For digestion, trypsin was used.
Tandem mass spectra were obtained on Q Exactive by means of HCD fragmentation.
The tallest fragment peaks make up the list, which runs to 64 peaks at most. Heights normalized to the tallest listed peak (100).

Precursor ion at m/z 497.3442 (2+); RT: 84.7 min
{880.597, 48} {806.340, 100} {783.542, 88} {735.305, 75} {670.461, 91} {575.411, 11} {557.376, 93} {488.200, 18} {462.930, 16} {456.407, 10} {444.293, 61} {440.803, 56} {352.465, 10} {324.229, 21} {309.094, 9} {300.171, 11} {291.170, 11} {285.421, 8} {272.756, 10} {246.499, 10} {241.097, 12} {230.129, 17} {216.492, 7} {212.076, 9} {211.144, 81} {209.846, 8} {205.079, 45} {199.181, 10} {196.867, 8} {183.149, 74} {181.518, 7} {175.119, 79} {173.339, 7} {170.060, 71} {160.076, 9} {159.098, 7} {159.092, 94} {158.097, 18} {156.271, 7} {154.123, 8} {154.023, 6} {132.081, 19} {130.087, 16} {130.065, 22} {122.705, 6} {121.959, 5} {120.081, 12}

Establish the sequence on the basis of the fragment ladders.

The precursor at m/z 497.3442, charge 2+, has a neutral mass of 992.674 Da.

y ladder (C-terminus first), start = water + proton (19.018):
y1 175.119: +156.101 = R
y? 444.293: +269.174 = possibly L/I + R
y? 557.376: +113.083 = L/I
y? 670.461: +113.085 = L/I
y? 783.542: +113.081 = L/I
y? 880.597: +97.055 = P
Taking the last y ion from MH+ leaves 113.08 = L/I

The b series goes from the N-terminus, and its starting value is a proton (1.007):
b2 211.144: +210.137 = possibly L/I + P
b3 324.229: +113.085 = L/I

What the steps support is LPLLL<269.174>R; they leave the rest open. L = Leu or Ile.

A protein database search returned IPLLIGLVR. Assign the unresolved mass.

269.174 = GLV (calculated 269.174)
The peptide's calculated mass is 992.675 Da.

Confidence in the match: confident, 99%
Annotation:
m/z 175.119: y_1
m/z 183.149: a_2
m/z 211.144: b_2
m/z 324.229: b_3
m/z 440.803: y_8(2+)
m/z 444.293: y_4
m/z 557.376: y_5
m/z 670.461: y_6
m/z 783.542: y_7
m/z 880.597: y_8